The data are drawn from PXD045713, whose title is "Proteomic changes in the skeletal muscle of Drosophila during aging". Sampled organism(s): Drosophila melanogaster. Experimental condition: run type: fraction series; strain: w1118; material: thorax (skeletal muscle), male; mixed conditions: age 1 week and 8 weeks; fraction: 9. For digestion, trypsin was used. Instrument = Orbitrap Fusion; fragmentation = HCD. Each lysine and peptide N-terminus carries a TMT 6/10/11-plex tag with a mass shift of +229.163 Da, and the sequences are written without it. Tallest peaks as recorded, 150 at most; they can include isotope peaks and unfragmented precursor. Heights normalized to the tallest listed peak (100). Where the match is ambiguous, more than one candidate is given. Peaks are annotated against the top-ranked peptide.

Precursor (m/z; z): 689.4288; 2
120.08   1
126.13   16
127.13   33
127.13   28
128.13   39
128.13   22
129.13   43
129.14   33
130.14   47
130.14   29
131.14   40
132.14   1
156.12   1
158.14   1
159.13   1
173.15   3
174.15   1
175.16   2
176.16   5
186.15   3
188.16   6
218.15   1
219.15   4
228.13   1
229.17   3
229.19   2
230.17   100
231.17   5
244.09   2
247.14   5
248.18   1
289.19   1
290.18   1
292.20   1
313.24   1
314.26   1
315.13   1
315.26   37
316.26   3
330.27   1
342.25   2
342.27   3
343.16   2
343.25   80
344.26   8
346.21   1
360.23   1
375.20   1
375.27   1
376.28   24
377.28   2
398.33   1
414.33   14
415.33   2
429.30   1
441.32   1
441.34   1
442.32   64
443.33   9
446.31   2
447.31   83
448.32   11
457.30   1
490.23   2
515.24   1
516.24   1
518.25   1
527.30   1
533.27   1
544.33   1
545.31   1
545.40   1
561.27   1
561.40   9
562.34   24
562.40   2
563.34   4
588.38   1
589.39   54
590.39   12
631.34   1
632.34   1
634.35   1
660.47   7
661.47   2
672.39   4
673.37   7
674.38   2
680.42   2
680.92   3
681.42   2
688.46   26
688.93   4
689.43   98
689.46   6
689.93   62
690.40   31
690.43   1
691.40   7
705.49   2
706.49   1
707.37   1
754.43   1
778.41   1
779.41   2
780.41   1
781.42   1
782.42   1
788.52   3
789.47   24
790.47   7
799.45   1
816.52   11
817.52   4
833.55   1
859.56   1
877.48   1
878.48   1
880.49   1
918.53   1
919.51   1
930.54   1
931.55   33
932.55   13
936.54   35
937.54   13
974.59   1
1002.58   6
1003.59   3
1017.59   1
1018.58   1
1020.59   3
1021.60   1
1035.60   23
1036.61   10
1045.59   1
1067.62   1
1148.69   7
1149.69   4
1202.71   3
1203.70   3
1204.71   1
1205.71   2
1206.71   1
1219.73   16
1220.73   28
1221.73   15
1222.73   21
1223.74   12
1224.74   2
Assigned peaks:
230.17  tag ion
689.43  prec++
447.31  y2
343.25  b1
442.32  b2
689.93  prec++ iso1
589.39  b3
130.14  tag reporter
129.13  tag reporter
131.14  tag reporter
128.13  tag reporter
315.26  a1
936.54  y6
931.55  b6
129.14  tag reporter
127.13  tag reporter
130.14  tag reporter
127.13  tag reporter
376.28  y1
789.47  y5
562.34  y3
1035.60  y7
128.13  tag reporter
126.13  tag reporter
414.33  a2
932.55  b6 iso1
937.54  y6 iso1
590.39  b3 iso1
816.52  b5
448.32  y2 iso1
1036.61  y7 iso1
561.40  a3
443.33  b2 iso1
344.26  b1 iso1
673.37  y4-NH3
790.47  y5 iso1
1002.58  b7
231.17  tag ion iso1
247.14  int. VF
817.52  b5 iso1
563.34  y3 iso1
219.15  int. VF-CO
672.39  y4-H2O
316.26  a1 iso1
788.52  a5
680.92  prec-NH3++
1003.59  b7 iso1
377.28  y1 iso1
562.40  a3 iso1
415.33  a2 iso1
343.16  int. VQD
674.38  y4-NH3 iso1
244.09  int. QD
680.42  prec-H2O++
490.23  int. FVQD
681.42  prec-NH3++ iso1
120.08  imm(F)
544.33  y3-H2O
690.43  prec++ iso2
545.31  y3-NH3
228.13  int. VQ
919.51  y6-NH3
132.14  tag reporter iso1
315.13  int. QDA
346.21  int. VFV
918.53  y6-H2O
974.59  a7
375.20  int. FVQ
1018.58  y7-NH3
1017.59  y7-H2O
429.30  y2-H2O
Plausible peptides:
1. LVFVQDAK 99%
Modifications: only the fixed ones; Chemical formula: C59[13C]8H110N12[15N]2O16; Monoisotopic mass: 1376.8433 Da; Bond coverage: 6 of 7; Neutral mass: 1376.843 Da; Order taken from the database: V4-Q5